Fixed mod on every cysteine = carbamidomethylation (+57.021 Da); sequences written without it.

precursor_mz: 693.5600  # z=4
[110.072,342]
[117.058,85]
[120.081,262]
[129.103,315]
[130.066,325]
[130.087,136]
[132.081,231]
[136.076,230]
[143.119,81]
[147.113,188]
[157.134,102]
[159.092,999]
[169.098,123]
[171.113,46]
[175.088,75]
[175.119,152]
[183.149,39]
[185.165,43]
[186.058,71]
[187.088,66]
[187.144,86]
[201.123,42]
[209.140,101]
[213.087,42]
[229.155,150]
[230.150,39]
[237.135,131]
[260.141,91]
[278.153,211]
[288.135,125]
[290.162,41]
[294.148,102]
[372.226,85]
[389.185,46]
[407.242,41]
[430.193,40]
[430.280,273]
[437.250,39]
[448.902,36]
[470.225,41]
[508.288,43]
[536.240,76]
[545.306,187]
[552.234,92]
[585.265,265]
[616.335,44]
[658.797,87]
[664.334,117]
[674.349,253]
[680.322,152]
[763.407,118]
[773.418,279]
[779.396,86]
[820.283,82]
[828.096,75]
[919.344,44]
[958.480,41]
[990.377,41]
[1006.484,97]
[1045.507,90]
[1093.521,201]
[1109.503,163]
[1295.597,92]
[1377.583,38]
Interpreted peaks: {"imm. W": 159.092, "imm. H": 110.072, "y1-H2O": 129.103, "imm. Y": 136.076, "y2": 278.153, "y9": 1093.521, "y1": 147.113, "b18-H2O^2": 1109.503, "y1-NH3": 130.087, "y6": 763.407, "y5": 664.334, "y8": 1006.484, "y2-H2O": 260.141, "y19^3": 779.396, "y4": 536.240, "y3-H2O": 389.185, "HVAV internal": 407.242, "SDQV internal": 430.193, "SLHV internal": 437.250}
Hits:
1) CCDYSLHVAVTWWSDQVKEEMK - 0.90
Chemical formula: C121H179N31O38S3
Calculated mass: 2770.2189 Da
Bonds covered: 8 of 21
Organism: Homo sapiens
Measured neutral mass: 2770.211 Da
Stretches of unproven order: C1-D3, Y4-W13, D15-Q16

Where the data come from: This one is from Homo sapiens. Fragmentation: HCD.